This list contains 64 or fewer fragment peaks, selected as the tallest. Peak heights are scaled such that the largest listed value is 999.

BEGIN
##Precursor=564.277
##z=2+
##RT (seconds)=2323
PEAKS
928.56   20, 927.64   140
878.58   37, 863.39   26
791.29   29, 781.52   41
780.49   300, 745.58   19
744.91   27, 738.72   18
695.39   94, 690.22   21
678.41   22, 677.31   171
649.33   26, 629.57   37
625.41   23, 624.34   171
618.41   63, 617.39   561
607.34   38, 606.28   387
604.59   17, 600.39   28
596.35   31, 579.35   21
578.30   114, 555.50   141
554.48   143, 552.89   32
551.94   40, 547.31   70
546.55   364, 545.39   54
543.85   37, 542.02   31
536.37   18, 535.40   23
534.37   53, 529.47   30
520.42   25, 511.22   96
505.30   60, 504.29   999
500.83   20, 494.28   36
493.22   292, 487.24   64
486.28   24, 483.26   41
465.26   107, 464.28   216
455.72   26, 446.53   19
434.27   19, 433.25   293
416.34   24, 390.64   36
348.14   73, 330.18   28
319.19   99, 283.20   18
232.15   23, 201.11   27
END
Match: EAFYIANSGR 99%
Modifications: none
Formula: C50H74N14O16
Matched intensity: 72%
Bonds covered: 7 of 9
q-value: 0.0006
Protein's organism: Butyrivibrio fibrisolvens
Measured neutral mass: 1126.539 Da
Fragment annotation: 232.15 y2, 319.19 y3, 433.25 y4, 504.29 y5, 617.39 y6, 780.49 y7, 927.64 y8, 464.28 y8^2, 201.11 b2, 348.14 b3, 511.22 b4, 624.34 b5, 695.39 b6, 486.28 y5-18, 487.24 y5-17, 600.39 y6-17, 330.18 b3-18, 493.22 b4-18, 606.28 b5-18, 677.31 b6-18, 483.26 a4, 596.35 a5, 434.27 y4 isotope, 494.28 b4-18 isotope, 505.30 y5 isotope, 607.34 b5-18 isotope, 618.41 y6 isotope, 625.41 b5 isotope, 678.41 b6-18 isotope, 928.56 y8 isotope

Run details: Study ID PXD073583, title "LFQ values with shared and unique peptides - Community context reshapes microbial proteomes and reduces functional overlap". Recorded for this sample: medium: YCFA medium. Digestion was done with trypsin. Note that fragmentation was by CID. Expect fragment mass errors of up to 0.5 m/z.